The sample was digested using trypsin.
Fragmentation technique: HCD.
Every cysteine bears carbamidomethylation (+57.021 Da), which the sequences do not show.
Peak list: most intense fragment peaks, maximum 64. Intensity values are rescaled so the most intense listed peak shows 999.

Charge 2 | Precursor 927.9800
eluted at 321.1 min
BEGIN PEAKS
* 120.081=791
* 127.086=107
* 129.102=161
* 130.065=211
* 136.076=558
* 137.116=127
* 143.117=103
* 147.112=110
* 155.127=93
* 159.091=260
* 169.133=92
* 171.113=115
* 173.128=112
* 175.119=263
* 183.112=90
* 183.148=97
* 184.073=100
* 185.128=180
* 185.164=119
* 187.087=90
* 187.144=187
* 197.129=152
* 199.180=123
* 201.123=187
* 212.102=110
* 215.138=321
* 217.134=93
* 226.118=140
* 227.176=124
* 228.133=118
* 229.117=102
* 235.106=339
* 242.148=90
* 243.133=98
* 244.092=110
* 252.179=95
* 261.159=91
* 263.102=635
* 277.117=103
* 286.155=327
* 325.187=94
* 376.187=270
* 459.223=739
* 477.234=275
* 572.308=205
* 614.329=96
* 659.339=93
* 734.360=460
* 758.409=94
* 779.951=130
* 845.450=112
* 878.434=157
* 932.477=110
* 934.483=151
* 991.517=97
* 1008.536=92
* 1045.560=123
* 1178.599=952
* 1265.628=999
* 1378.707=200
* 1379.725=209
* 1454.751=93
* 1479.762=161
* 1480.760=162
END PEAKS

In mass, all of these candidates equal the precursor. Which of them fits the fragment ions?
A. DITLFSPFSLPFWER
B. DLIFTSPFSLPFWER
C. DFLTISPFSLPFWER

Select C (DFLTISPFSLPFWER).

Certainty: very high
Explained peaks: 120.081 -> imm F, 159.091 -> imm W, 173.128 -> internal-IS-CO, 175.119 -> y1+, 183.112 -> internal-IS-H2O, 187.144 -> internal-LT-CO, 197.129 -> internal-LT-H2O, 201.123 -> internal-IS, 215.138 -> internal-LT, 235.106 -> a2+, 261.159 -> internal-FL, 263.102 -> b2+, 376.187 -> b3+, 459.223 -> b4-H2O+, 477.234 -> b4+, 572.308 -> b5-H2O+, 659.339 -> b6-H2O+, 734.360 -> y5+, 934.483 -> y7+, 1178.599 -> y9+, 1265.628 -> y10+, 1378.707 -> y11+, 1479.762 -> y12+, 1480.760 -> y12+ iso1